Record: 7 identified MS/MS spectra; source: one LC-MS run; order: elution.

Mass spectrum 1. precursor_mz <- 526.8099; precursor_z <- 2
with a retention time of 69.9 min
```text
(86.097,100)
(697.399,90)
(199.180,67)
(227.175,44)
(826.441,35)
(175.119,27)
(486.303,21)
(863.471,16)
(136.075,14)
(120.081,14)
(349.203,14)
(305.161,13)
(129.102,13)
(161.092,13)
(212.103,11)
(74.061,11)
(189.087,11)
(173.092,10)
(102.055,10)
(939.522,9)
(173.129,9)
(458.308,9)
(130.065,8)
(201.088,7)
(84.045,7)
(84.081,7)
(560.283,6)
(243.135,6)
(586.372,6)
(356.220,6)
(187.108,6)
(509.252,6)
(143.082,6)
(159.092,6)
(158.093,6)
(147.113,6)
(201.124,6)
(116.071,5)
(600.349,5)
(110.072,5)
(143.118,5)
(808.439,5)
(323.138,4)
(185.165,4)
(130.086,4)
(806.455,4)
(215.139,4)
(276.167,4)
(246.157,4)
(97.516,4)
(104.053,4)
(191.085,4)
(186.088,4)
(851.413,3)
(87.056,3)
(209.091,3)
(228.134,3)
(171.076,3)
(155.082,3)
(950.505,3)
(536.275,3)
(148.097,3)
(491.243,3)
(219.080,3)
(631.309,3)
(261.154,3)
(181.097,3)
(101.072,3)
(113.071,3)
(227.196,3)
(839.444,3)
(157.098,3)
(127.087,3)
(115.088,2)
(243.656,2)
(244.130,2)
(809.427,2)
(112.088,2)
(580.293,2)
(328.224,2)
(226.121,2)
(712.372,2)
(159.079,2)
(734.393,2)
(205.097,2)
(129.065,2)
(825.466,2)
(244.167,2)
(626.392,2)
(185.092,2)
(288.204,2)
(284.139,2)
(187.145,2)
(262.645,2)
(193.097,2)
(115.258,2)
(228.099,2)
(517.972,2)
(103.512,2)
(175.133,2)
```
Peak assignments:
74.061,Imm-T
84.045,Imm-E-H2O
86.097,Imm-L/I
87.056,Imm-N
102.055,Imm-E
112.088,Imm-R-NH3
158.093,y(1)-NH3
175.119,y(1)
187.145,internal IT-CO
199.180,a(2)
212.103,internal PN
215.139,internal IT
227.175,b(2)
243.135,internal LE
243.656,y(4)++
276.167,y(2)
328.224,a(3)
349.203,y(6)++
356.220,b(3)
486.303,y(4)
600.349,y(5)
697.399,y(6)
808.439,y(7)-H2O
826.441,y(7)
939.522,y(8)
Putative peptide: ILEPNPITR
Confidence: high
Precursor mass error: +2.5 ppm
Intensity explained: 59%
Order not fixed by the main ion series: P6-I7
Likely also present: TSGGYQGLLR (2+), giving b(2) 189.087, y(2) 288.204, y(4) 458.308, y(7) 806.455, y(8) 863.471, y(9) 950.505

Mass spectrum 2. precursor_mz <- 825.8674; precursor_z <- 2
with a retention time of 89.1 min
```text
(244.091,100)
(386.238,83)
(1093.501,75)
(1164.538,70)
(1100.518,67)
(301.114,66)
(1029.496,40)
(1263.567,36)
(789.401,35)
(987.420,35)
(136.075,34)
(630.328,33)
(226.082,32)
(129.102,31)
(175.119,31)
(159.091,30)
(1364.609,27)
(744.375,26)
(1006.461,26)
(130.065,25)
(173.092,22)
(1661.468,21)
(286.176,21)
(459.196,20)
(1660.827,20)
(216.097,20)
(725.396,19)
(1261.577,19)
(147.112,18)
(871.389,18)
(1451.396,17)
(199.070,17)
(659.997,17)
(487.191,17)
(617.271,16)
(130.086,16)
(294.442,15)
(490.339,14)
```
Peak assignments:
129.102,y(1)-H2O
130.086,y(1)-NH3
147.112,y(1)
159.091,Imm-W
216.097,a(2)
226.082,b(2)-H2O
244.091,b(2)
301.114,b(3)
386.238,y(4)
459.196,a(4)
487.191,b(4)
630.328,y(6)
744.375,y(7)
1006.461,y(9)
1029.496,y(10)-CH4SO
1093.501,y(10)
1164.538,y(11)
Putative peptide: NEGWASFDNPM(+15.99)PAAK
Confidence: high
Precursor mass error: +3.5 ppm
Intensity explained: 57%
Order not fixed by the main ion series: N1-E2, F7-D8, P10-M11, P12-A14

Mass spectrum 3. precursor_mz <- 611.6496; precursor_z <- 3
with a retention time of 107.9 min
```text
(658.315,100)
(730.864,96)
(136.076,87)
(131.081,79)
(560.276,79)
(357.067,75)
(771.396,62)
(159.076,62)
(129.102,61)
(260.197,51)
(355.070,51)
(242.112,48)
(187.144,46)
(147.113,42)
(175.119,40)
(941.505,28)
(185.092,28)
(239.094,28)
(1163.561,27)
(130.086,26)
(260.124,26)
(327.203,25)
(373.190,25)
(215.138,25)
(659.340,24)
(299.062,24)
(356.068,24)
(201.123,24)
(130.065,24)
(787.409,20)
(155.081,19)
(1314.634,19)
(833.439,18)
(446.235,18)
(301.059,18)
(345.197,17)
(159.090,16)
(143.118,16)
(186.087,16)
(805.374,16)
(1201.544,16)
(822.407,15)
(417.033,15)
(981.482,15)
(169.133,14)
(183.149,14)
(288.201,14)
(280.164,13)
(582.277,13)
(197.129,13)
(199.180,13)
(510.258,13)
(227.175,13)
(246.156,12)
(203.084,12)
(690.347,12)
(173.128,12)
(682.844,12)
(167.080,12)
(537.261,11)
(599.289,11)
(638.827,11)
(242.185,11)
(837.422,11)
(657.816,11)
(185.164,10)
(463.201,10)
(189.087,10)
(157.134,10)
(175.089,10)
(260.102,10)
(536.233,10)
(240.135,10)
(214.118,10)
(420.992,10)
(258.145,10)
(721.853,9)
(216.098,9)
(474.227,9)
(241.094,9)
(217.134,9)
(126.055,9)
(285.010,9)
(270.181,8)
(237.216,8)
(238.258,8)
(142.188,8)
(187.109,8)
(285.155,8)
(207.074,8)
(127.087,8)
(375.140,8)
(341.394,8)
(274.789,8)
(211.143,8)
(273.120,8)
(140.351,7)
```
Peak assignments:
129.102,y(1)-H2O
130.086,y(1)-NH3
131.081,a(2)
147.113,y(1)
159.076,b(2)
159.090,Imm-W
242.112,b(3)-H2O
242.185,y(2)-H2O
260.124,b(3)
260.197,y(2)
582.277,y(9)++
638.827,y(10)++
690.347,y(5)
730.864,y(12)++
787.409,y(13)++
805.374,y(6)
1163.561,y(9)
Putative peptide: SATLPSITEKDWEDIK
Confidence: high
Precursor mass error: +3.6 ppm
Intensity explained: 29%
Order not fixed by the main ion series: S1-A2, P5-S6, T8-K10, W12-D14

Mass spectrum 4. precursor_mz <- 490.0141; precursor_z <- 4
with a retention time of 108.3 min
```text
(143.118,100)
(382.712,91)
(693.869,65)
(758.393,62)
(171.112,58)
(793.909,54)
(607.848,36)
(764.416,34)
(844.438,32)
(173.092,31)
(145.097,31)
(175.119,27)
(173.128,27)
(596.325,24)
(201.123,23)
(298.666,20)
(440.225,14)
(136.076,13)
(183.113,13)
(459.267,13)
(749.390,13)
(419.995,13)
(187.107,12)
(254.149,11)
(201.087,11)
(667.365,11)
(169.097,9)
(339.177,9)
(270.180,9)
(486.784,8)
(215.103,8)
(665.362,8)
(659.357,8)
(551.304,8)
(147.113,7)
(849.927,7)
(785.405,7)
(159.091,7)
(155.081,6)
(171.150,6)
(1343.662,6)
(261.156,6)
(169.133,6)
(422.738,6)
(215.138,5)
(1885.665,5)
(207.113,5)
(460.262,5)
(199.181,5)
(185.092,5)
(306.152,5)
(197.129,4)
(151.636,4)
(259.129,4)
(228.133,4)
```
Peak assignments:
143.118,a(2)
145.097,internal TA-CO
155.081,internal TA-H2O
171.112,b(2)
173.092,internal TA
173.128,internal VT-CO
175.119,y(1)
183.113,internal VT-H2O
201.087,internal AE
201.123,internal VT
270.180,b(3)
422.738,y(7)++
486.784,y(8)++
551.304,y(9)++
596.325,y(16)+++
607.848,y(10)++
665.362,y(11)++
693.869,y(12)++
749.390,y(13)-H2O++
758.393,y(13)++
785.405,y(14)-NH3++
793.909,y(14)++
844.438,y(15)++
Putative peptide: AVVTAEGDIEKAEEALRR
Confidence: high
Precursor mass error: -0.2 ppm
Intensity explained: 65%
Order not fixed by the main ion series: A1-V2, A12-R17

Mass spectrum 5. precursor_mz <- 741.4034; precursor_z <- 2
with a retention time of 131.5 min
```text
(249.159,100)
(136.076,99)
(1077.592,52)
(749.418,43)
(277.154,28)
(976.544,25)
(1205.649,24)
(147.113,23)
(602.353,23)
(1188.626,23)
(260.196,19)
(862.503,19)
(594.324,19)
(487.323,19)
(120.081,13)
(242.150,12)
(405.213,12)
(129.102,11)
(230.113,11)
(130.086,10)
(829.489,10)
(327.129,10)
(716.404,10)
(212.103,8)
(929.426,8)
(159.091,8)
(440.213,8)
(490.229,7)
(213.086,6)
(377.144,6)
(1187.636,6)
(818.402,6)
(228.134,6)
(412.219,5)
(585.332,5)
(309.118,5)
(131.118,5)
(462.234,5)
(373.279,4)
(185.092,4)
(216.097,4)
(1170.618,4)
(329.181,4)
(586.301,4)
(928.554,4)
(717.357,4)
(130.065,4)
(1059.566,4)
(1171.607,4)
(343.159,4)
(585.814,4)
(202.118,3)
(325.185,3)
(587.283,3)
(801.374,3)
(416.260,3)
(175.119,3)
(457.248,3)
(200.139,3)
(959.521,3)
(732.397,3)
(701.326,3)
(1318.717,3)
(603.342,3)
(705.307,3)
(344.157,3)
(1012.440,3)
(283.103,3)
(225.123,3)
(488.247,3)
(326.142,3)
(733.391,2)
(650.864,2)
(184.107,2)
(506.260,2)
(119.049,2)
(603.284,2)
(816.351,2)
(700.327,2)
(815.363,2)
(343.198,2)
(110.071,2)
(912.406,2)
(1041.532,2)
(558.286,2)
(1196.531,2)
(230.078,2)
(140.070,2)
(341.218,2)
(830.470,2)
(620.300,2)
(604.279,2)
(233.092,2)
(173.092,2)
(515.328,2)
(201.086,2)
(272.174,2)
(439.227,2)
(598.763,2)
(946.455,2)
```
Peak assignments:
120.081,Imm-F
129.102,y(1)-H2O
130.086,y(1)-NH3
136.076,Imm-Y
147.113,y(1)
200.139,internal NL-CO
202.118,internal QT-CO
212.103,internal QT-H2O
216.097,internal TN
228.134,internal NL
230.078,internal DN
230.113,internal QT
242.150,internal LQ
249.159,a(2)
260.196,y(2)
277.154,b(2)
325.185,internal LQT-H2O
329.181,internal TNL
341.218,internal NIL
343.159,internal DNI
343.198,internal LQT
344.157,internal QTN
373.279,y(3)
377.144,internal FDN
405.213,b(3)
487.323,y(4)
488.247,b(4)-H2O
490.229,internal NLFD
506.260,b(4)
594.324,y(10)-H2O++
602.353,y(5)
620.300,b(5)
650.864,y(11)-H2O++
732.397,precursor-H2O++
733.391,b(6)
749.418,y(6)
862.503,y(7)
959.521,y(8)-NH3
976.544,y(8)
1077.592,y(9)
1187.636,y(10)-H2O
1188.626,y(10)-NH3
1205.649,y(10)
Putative peptide: YLQTNLFDNILK
Confidence: high
Precursor mass error: -0.2 ppm
Intensity explained: 76%
Order not fixed by the main ion series: Y1-L2

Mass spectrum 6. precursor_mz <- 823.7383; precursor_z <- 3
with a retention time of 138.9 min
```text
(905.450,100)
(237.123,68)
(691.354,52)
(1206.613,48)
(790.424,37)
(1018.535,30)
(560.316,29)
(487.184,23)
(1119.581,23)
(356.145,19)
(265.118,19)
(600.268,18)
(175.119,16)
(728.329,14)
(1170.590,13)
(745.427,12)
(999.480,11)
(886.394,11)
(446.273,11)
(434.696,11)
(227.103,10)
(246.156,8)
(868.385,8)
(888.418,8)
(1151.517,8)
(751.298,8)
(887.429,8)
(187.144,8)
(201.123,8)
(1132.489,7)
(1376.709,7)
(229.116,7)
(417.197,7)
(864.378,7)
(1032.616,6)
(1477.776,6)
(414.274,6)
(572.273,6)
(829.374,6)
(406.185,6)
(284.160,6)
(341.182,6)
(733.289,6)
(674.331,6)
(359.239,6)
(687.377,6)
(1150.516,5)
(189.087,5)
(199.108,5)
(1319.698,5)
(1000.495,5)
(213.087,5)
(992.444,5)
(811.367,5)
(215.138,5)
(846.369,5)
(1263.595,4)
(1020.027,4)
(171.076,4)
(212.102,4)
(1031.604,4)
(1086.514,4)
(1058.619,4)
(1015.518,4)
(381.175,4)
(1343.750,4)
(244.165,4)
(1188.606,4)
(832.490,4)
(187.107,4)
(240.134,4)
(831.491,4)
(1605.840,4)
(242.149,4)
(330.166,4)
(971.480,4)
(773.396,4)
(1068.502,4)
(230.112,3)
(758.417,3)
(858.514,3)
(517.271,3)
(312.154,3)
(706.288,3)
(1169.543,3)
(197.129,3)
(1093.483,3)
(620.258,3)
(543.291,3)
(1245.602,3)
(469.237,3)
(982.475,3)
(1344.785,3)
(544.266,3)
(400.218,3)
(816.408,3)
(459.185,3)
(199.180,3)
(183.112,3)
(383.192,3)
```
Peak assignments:
171.076,internal ST-H2O
175.119,y(1)
183.112,internal IS-H2O
187.144,internal TI-CO
189.087,internal ST
197.129,internal TI-H2O
199.108,internal PE-CO
201.123,internal IS
212.102,internal QT-H2O
215.138,internal TI
227.103,internal PE
229.116,internal ID
230.112,internal QT
237.123,a(2)
242.149,internal IQ
246.156,y(2)
265.118,b(2)
312.154,internal TID-H2O
330.166,internal TID
356.145,internal PEE
359.239,y(3)
400.218,internal IQTG
417.197,internal STID
446.273,y(4)
487.184,internal PEEM
543.291,y(5)-NH3
560.316,y(5)
600.268,internal PEEMI
620.258,b(5)
674.331,y(6)-NH3
691.354,y(6)
728.329,internal PEEMIQ
733.289,b(6)-H2O
751.298,b(6)
773.396,y(7)-NH3
790.424,y(7)
846.369,b(7)-H2O
864.378,b(7)
887.429,y(8)-H2O
888.418,y(8)-NH3
905.450,y(8)
992.444,b(8)
1018.535,y(9)
1093.483,b(9)
1119.581,y(10)
1132.489,b(10)-H2O
1150.516,b(10)
1188.606,y(11)-H2O
1206.613,y(11)
1263.595,b(11)
1319.698,y(12)
1376.709,y(13)
1477.776,y(14)
1605.840,y(15)
Putative peptide: TYPEEMIQTGISTIDVMNSIAR
Confidence: high
Precursor mass error: +0.1 ppm
Intensity explained: 75%
Order not fixed by the main ion series: T1-Y2, P3-E5

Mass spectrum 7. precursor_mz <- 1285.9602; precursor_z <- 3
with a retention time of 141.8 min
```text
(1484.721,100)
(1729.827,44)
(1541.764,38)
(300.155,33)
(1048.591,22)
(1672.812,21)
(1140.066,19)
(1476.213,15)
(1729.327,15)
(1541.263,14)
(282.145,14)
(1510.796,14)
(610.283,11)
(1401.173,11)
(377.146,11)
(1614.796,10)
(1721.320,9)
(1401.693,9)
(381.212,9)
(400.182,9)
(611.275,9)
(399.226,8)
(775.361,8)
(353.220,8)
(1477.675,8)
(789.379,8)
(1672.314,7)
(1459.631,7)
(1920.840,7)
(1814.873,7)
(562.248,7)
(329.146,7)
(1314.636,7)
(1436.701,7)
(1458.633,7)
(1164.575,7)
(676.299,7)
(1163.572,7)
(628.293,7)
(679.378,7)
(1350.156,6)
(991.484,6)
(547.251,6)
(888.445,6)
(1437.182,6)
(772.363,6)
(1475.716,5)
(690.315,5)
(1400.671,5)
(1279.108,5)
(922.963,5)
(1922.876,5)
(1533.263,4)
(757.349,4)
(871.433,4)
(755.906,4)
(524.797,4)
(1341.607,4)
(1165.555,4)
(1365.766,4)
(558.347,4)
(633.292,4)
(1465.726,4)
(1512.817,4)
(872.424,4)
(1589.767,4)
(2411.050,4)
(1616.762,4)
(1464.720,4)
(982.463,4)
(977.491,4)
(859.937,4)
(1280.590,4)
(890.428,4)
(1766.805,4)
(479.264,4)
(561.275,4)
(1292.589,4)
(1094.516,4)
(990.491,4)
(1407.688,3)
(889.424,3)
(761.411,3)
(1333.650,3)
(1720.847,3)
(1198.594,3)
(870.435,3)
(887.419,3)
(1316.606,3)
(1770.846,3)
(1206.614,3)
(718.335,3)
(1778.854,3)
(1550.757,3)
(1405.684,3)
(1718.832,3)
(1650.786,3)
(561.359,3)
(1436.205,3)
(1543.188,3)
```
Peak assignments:
282.145,b(3)-H2O
300.155,b(3)
329.146,internal VND
377.146,internal NDF
381.212,b(4)-H2O
399.226,b(4)
400.182,internal AVND
524.797,y(8)++
558.347,y(4)
610.283,b(6)-H2O
611.275,b(6)-NH3
628.293,b(6)
755.906,y(12)++
757.349,b(7)-H2O
775.361,b(7)
870.435,b(8)-H2O
888.445,b(8)
982.463,y(16)-NH3++
1048.591,y(8)
1140.066,y(19)++
1279.108,y(21)++
1314.636,y(22)++
1350.156,y(23)++
1400.671,y(24)++
1401.173,y(24)++ isotope
1436.205,y(25)++
1436.701,y(25)++ isotope
1475.716,y(26)-H2O++
1476.213,y(26)-NH3++
1477.675,b(27)-NH3++
1484.721,y(26)++
1510.796,y(12)
1541.263,y(27)++
1541.764,y(27)++ isotope
1614.796,y(28)++
1672.314,y(29)++
1672.812,y(29)++ isotope
1729.327,y(30)++
1729.827,b(17)-H2O
1778.854,y(31)++
Putative peptide: EVAVNDFLPATAAYDAVQHSMDLYADYVVENLRR
Confidence: fairly high
Precursor mass error: +0.4 ppm
Intensity explained: 66%
Protein: Soluble inorganic pyrophosphatase 4 (PPA4, Q9LFF9)
Order not fixed by the main ion series: E1-A3, Y14-D15, A16-D22, L23-D26, Y27-E30, N31-R34

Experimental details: This sample is of Arabidopsis thaliana origin. The study asks which proteins are near the Arabidopsis FRIENDLY (FMT) protein during translation, using TurboID proximity labelling. Seedlings expressing Turbo-FMT or the Turbo-YFP control were labelled with biotin, with or without prior cycloheximide to block translation. Biotinylated proteins were purified and identified by LC-MS/MS. Sample conditions: material: seedlings; time: 8 days growth, 6 h biotin labelling; medium: liquid medium; extract: streptavidin-purified biotinylated proteins, on-bead trypsin digest. Proteins were proteolysed with trypsin. Run on Q Exactive Plus.